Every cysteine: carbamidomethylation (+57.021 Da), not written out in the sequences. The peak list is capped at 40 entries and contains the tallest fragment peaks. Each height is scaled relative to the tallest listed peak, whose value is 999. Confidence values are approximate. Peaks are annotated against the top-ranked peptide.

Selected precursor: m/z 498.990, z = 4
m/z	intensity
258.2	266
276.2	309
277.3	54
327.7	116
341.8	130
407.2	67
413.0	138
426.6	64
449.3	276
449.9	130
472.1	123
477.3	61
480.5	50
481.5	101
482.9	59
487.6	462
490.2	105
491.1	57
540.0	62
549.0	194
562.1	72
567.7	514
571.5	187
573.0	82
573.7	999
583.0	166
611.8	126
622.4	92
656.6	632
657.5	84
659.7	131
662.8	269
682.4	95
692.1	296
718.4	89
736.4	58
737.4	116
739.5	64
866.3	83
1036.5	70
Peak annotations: 276.2 is y2, 449.3 is y7++, 571.5 is y9++, 692.1 is y12++, 583.0 is y15+++, 611.8 is y16+++, 739.5 is b7, 426.6 is b8++, 549.0 is b10++, 573.7 is b15+++, 258.2 is y2-H2O, 540.0 is b10-H2O++, 341.8 is b6++ or y5++, 656.6 is y11++ or b12++, 682.4 is y5 or b6
Best hit: CSIHLAGLEDSQYKDEK (prob. 99%)
Molecular formula: C84H133N23O31S | Explained intensity: 55% | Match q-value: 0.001 | Taxon: Saccharomyces cerevisiae

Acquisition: Sample organism: Saccharomyces cerevisiae. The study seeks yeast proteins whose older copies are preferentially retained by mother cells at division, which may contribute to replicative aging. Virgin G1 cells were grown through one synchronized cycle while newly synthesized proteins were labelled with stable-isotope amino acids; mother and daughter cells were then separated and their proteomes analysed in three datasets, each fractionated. Sample details: run type: fraction series; material: mother cells; time: one synchronized cell cycle from virgin G1 cells; fraction: 5. For digestion, trypsin was used. The peptides were measured on LTQ Orbitrap. Fragment tolerance: 0.5 m/z.